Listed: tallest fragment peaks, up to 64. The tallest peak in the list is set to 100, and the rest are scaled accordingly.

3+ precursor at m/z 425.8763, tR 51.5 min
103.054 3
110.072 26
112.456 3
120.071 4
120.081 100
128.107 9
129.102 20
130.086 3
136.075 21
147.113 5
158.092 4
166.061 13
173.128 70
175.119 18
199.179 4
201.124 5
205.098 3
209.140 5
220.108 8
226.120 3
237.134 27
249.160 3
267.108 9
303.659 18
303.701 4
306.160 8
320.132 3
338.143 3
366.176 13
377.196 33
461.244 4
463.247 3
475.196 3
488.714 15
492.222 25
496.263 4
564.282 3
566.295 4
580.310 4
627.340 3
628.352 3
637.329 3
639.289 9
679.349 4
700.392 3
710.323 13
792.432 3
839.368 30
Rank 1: SIVHEAFDAMR (prob. 99%)
Mods: none | Formula: C55H86N16O17S | Intensity explained: 72% | Bonds covered: 9 of 10 | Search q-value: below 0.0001 | Taxon: Streptococcus mutans | Measured neutral mass: 1274.607 Da
Peak labels:
110.072	Imm-H
120.081	Imm-F
158.092	y1-NH3
173.128	a2
175.119	y1
201.124	b2
209.140	internal-VH-CO
237.134	internal-VH
267.108	internal-HE
306.160	y2
338.143	internal-HEA
366.176	internal-VHE
377.196	y3
475.196	y4-NH3
488.714	y8++
492.222	y4
566.295	b5
637.329	b6
639.289	y5
710.323	y6
839.368	y7

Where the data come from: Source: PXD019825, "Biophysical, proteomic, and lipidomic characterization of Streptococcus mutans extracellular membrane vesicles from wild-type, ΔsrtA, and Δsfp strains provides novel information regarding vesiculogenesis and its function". Biological source: Streptococcus mutans serotype C. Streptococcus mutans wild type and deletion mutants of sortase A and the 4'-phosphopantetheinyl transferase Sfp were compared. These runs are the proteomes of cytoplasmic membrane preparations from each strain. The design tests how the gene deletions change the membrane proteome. Sample conditions: material: cytoplasmic membrane; medium: Terleckyj defined medium; genotype: wild type. Proteolysis: trypsin. The data come from Q Exactive HF.